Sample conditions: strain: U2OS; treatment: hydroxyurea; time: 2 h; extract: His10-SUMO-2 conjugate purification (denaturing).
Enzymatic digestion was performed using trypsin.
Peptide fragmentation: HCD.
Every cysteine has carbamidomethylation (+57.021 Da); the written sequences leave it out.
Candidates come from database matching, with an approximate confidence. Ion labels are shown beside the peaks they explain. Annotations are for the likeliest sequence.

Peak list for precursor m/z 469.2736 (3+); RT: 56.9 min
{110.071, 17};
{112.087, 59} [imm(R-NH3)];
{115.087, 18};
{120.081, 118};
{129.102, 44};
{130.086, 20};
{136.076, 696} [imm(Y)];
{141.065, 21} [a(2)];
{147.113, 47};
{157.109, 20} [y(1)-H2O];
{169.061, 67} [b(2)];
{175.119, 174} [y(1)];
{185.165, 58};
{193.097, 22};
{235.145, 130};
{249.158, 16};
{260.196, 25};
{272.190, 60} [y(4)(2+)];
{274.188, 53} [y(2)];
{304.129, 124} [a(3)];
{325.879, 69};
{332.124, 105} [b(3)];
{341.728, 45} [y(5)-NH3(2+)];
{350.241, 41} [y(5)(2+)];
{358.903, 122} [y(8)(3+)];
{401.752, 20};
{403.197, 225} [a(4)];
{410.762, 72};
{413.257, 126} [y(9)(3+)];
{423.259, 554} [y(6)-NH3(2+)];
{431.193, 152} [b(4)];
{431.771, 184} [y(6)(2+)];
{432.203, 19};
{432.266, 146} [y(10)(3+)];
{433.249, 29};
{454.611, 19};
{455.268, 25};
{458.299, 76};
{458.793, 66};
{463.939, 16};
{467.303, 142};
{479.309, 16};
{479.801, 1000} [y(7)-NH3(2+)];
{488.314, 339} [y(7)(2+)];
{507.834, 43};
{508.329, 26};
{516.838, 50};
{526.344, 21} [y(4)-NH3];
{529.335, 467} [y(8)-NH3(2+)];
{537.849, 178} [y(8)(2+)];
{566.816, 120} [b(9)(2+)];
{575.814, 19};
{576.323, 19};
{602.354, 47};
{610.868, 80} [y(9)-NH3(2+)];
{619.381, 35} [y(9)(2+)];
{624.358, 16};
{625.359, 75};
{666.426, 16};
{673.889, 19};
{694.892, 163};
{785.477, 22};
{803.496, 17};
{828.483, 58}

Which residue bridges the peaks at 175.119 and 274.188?
They sit 99.069 apart, and that matches valine (V) (residue mass 99.068).

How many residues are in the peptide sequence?
11 amino acid residues.

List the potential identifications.
(pyro)-QGYVIYRIRVR - 0.99